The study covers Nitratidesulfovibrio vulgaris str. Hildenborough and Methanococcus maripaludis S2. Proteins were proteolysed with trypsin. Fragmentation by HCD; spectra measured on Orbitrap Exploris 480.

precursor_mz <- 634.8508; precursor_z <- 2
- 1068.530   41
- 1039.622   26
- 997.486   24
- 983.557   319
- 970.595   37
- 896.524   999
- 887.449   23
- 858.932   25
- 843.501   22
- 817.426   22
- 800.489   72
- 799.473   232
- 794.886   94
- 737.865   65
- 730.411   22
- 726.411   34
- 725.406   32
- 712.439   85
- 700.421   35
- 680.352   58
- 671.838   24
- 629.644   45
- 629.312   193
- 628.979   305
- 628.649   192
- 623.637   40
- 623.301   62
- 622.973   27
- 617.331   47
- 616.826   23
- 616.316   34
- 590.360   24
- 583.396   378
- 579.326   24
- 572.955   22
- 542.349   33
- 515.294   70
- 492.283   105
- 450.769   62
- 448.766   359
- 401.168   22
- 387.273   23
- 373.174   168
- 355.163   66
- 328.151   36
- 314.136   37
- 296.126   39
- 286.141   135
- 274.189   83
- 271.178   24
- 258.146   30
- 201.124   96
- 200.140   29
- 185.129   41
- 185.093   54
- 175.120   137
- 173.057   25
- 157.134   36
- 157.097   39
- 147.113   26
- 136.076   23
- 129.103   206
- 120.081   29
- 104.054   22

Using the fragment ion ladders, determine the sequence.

The 2+ precursor at m/z 634.8508 corresponds to a neutral mass of 1267.687 Da.

y series read C-terminus first; origin at water plus a proton (19.018):
y1 175.120: +156.102 = R
y2 274.189: +99.069 = V
y3 387.273: +113.084 = L/I
y5 583.396: +196.123 = maybe P + V; order not shown
y6 712.439: +129.043 = E
y7 799.473: +87.034 = S
y8 896.524: +97.051 = P
y9 983.557: +87.033 = S
Final y -> MH+: 285.14 = maybe E + R, or V + W; order not shown

From a start of one proton (1.007), the b ions read from the N-terminal end:
b2 173.057: +172.050 = maybe D + G; order not shown
b3 286.141: +113.084 = L/I
b4 373.174: +87.033 = S

Together the steps give [172.050]LSPSE[196.123]LVR, with each open stretch written as its mass. Leu and Ile weigh the same, so both are written L.

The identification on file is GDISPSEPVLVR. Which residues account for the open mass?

The gap of 172.050 is GD, calculated 172.048.
The gap of 196.123 is PV, calculated 196.121.
Total: 1267.677 Da calculated, 1267.687 Da from the precursor.

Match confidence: 99%
Peak assignments: {"157.10": "internal SP-CO", "173.06": "b2", "175.12": "y1", "185.09": "internal SP", "201.12": "internal IS", "258.15": "a3", "274.19": "y2", "286.14": "b3", "296.13": "internal PSE-H2O", "314.14": "internal PSE", "355.16": "b4-H2O", "373.17": "b4", "387.27": "y3", "401.17": "internal SPSE", "448.77": "y8^2", "492.28": "y9^2", "583.40": "y5", "712.44": "y6", "799.47": "y7", "896.52": "y8", "983.56": "y9"}